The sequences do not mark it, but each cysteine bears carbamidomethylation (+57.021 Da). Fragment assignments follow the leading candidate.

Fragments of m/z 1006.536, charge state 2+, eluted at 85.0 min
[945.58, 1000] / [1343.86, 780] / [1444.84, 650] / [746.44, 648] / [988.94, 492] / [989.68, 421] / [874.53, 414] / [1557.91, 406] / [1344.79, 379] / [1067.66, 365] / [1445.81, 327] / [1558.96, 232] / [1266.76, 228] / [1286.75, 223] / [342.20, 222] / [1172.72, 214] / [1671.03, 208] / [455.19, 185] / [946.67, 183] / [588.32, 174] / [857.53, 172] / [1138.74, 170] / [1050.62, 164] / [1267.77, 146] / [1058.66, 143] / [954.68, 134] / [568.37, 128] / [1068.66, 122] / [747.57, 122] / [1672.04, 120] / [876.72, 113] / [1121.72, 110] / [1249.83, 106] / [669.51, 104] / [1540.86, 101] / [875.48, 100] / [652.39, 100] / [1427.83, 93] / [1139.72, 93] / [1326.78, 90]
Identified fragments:
b3	342.20
b5	568.37
y5	588.32
b6-NH3	652.39
b6	669.51
y7	746.44
y7 13C	747.57
y8-NH3	857.53
y8	874.53
y8 13C	875.48
y17-H2O++	876.72
y9	945.58
y9 13C	946.67
b9	954.68
b10-NH3	1050.62
y10	1058.66
b10	1067.66
b10 13C	1068.66
b11-NH3	1121.72
b11	1138.74
b11 13C	1139.72
y11	1172.72
b12-NH3	1249.83
b12	1266.76
b12 13C	1267.77
y12	1286.75
y13-NH3	1326.78
y13	1343.86
y13 13C	1344.79
y14-NH3	1427.83
y14	1444.84
y14 13C	1445.81
y15-NH3	1540.86
y15	1557.91
y15 13C	1558.96
y16	1671.03
y16 13C	1672.04
Likeliest peptide: NQVILTGNNIAQGTFNATK[+8.0142]
Probability: 99%
Chemical formula: C80[13C]6H142N24[15N]2O29; Theoretical neutral mass: 2011.0578 Da; Explained intensity: 89%; Bond coverage: 11 of 18; Precursor neutral mass: 2011.057 Da

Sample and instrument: Taxonomy: Staphylococcus aureus subsp. aureus str. Newman. Digestion protease: trypsin. Ions fragmented via CID. Low-resolution MS/MS; allow 0.5 m/z on fragment masses.